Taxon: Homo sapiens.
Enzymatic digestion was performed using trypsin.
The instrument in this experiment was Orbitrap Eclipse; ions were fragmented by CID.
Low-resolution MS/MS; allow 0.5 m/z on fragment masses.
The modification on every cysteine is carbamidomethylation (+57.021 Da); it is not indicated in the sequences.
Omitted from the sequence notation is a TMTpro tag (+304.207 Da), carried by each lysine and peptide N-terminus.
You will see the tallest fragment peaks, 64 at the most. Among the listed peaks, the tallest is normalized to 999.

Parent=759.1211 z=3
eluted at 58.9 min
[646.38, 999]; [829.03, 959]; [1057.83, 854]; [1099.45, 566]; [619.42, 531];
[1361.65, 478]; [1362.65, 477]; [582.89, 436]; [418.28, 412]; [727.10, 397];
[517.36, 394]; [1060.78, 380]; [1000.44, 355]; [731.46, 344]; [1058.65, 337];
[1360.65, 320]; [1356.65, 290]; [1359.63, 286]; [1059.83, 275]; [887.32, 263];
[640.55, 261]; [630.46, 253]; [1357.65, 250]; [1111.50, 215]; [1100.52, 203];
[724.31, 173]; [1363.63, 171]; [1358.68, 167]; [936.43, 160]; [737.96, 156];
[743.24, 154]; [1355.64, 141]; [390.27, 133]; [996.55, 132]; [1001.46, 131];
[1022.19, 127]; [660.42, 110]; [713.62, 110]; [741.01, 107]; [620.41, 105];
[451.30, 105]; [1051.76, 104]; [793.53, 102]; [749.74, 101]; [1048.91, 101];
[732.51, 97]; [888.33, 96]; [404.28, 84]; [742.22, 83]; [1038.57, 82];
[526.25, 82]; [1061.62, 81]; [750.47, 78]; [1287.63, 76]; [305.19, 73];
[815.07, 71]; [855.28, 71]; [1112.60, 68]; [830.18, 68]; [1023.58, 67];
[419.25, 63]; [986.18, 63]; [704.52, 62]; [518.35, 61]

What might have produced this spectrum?
VYSLNDDLKPAK
Estimated probability: 99%

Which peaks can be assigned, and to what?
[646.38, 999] n/a; [829.03, 959] b9²⁺; [1057.83, 854] n/a; [1099.45, 566] n/a; [619.42, 531] y3;
[1361.65, 478] n/a; [1362.65, 477] n/a; [582.89, 436] y5²⁺; [418.28, 412] n/a; [727.10, 397] n/a;
[517.36, 394] n/a; [1060.78, 380] n/a; [1000.44, 355] n/a; [731.46, 344] n/a; [1058.65, 337] n/a;
[1360.65, 320] n/a; [1356.65, 290] n/a; [1359.63, 286] n/a; [1059.83, 275] n/a; [887.32, 263] n/a;
[640.55, 261] y6²⁺; [630.46, 253] n/a; [1357.65, 250] n/a; [1111.50, 215] b7; [1100.52, 203] n/a;
[724.31, 173] n/a; [1363.63, 171] n/a; [1358.68, 167] n/a; [936.43, 160] y11²⁺; [737.96, 156] n/a;
[743.24, 154] n/a; [1355.64, 141] n/a; [390.27, 133] n/a; [996.55, 132] b6; [1001.46, 131] n/a;
[1022.19, 127] n/a; [660.42, 110] n/a; [713.62, 110] n/a; [741.01, 107] n/a; [620.41, 105] y3 M+1;
[451.30, 105] y1; [1051.76, 104] y4; [793.53, 102] n/a; [749.74, 101] n/a; [1048.91, 101] n/a;
[732.51, 97] n/a; [888.33, 96] n/a; [404.28, 84] b1; [742.22, 83] n/a; [1038.57, 82] n/a;
[526.25, 82] n/a; [1061.62, 81] n/a; [750.47, 78] b4-NH3; [1287.63, 76] n/a; [305.19, 73] n/a;
[815.07, 71] n/a; [855.28, 71] y10²⁺; [1112.60, 68] b7 M+1; [830.18, 68] n/a; [1023.58, 67] n/a;
[419.25, 63] n/a; [986.18, 63] n/a; [704.52, 62] n/a; [518.35, 61] n/a

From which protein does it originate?
Complement C5 (C5, P01031), residues 145 to 156.

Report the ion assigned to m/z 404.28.
It is b1 at m/z 404.28: the first residue (V), charge 1+.

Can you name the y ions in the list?
y1, y3, y4, y5, y6, y10 and y11.